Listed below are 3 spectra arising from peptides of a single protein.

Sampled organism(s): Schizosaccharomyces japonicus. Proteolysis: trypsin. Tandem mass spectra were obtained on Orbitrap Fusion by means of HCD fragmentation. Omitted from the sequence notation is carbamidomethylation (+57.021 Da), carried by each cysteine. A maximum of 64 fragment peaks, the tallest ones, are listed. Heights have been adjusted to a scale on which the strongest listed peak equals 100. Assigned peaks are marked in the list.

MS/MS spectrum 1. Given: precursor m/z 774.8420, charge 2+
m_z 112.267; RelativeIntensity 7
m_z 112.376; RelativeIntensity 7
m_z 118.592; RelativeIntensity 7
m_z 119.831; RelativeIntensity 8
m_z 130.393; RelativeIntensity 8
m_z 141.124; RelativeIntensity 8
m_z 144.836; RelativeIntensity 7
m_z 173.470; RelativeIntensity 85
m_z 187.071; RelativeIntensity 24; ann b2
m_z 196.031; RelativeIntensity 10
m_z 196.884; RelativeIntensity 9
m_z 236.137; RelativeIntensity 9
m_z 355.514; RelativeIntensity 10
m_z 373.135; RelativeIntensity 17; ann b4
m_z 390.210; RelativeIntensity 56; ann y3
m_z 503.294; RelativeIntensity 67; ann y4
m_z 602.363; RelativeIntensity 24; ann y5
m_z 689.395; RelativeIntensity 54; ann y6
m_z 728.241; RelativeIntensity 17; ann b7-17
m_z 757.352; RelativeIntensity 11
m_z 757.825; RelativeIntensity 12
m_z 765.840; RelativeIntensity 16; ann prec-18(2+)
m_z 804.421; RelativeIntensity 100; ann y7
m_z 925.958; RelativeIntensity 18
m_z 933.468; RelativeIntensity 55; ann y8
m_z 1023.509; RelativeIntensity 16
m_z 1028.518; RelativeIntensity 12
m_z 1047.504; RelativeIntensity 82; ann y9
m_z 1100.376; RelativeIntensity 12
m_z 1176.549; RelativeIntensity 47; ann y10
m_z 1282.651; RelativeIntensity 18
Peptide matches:
#1 GEGEENEDSVINTR, high, 99%

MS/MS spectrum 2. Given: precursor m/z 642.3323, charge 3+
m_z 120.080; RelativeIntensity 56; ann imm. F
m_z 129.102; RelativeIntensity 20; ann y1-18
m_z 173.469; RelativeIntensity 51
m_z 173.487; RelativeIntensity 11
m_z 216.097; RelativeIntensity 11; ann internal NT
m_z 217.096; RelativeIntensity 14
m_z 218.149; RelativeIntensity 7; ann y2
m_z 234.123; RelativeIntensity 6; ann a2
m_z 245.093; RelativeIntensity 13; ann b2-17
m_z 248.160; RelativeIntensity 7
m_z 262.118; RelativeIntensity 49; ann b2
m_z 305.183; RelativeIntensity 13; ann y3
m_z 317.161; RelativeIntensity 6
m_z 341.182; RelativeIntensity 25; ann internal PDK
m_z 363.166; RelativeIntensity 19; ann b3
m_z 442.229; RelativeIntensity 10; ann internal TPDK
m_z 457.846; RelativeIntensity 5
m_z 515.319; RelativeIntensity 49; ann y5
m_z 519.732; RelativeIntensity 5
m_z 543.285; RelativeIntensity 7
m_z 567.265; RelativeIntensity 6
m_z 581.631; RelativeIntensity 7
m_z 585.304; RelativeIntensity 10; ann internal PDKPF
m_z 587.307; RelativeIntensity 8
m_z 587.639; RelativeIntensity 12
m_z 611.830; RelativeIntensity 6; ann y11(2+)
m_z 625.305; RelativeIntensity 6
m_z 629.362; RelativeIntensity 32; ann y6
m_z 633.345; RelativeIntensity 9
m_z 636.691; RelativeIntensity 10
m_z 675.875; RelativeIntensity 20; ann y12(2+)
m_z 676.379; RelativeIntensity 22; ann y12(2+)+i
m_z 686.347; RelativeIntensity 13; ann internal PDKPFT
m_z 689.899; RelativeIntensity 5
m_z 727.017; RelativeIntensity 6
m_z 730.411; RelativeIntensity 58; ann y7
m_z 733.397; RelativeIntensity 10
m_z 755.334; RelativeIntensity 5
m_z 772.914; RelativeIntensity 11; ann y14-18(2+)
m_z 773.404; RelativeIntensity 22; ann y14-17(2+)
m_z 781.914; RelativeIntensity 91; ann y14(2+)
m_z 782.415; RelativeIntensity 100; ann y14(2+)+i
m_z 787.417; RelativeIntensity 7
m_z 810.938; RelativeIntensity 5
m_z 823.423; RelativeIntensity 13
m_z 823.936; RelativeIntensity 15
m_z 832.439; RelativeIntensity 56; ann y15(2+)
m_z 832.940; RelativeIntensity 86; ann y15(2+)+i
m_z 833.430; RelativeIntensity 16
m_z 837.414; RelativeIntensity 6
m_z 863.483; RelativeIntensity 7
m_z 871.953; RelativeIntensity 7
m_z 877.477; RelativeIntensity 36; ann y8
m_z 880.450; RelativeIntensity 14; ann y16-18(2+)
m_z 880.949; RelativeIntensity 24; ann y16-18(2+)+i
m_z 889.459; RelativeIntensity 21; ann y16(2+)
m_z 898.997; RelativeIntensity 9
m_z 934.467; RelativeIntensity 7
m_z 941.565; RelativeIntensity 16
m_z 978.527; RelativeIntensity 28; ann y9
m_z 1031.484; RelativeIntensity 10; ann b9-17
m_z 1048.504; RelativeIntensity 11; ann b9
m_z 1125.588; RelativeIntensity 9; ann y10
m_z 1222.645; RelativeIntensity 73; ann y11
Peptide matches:
#1 FNTPDKPFTFTNPLSAK, high, 99%

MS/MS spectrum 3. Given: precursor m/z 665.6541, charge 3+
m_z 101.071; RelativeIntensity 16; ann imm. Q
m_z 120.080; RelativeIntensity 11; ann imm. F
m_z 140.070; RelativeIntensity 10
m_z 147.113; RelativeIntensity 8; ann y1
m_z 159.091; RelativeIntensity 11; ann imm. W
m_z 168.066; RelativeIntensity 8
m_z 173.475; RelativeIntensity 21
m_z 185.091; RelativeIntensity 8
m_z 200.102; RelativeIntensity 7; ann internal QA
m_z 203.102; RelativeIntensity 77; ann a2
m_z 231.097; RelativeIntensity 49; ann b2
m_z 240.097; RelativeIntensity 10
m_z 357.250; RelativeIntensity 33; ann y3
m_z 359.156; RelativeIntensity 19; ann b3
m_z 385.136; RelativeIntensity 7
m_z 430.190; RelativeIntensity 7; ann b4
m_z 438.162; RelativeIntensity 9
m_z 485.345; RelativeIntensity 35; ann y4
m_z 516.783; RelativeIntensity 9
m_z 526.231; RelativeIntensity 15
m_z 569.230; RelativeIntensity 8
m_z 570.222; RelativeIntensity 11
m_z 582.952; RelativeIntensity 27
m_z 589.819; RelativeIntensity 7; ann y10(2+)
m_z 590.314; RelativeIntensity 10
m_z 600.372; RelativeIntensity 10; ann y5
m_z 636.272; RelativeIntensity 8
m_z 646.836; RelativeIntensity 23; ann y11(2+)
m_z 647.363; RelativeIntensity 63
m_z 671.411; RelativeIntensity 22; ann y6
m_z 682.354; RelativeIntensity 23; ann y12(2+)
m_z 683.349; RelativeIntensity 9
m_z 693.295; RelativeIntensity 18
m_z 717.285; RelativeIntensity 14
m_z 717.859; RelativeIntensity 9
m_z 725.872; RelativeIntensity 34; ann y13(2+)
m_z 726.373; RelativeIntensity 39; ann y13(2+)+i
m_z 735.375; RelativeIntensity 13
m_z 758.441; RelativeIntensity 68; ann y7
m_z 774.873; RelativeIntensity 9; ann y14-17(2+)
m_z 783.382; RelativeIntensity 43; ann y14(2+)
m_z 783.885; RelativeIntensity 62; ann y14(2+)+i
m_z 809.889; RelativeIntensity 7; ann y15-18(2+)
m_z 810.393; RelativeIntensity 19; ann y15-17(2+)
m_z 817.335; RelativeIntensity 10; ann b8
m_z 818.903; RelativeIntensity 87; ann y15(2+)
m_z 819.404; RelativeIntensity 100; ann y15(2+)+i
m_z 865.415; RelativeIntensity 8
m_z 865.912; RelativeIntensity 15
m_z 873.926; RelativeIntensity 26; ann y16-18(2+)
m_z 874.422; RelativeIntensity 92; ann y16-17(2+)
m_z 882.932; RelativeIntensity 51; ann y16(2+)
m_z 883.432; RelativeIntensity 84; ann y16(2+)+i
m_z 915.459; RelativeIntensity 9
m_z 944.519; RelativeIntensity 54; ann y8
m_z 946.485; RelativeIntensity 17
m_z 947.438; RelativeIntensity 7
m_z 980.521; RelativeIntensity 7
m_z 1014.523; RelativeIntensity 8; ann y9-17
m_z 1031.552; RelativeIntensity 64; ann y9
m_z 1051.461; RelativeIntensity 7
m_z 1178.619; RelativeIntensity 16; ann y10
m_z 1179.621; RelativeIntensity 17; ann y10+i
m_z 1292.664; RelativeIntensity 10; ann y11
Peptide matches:
#1 TEQADSANFSWSADKPIK, high, 99%

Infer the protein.
Nucleoporin Nup61 (nup61, B6K6F2).

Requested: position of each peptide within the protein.
TEQADSANFSWSADKPIK (259-276), FNTPDKPFTFTNPLSAK (277-293), GEGEENEDSVINTR (375-388).

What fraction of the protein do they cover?
49/489 residues (10%).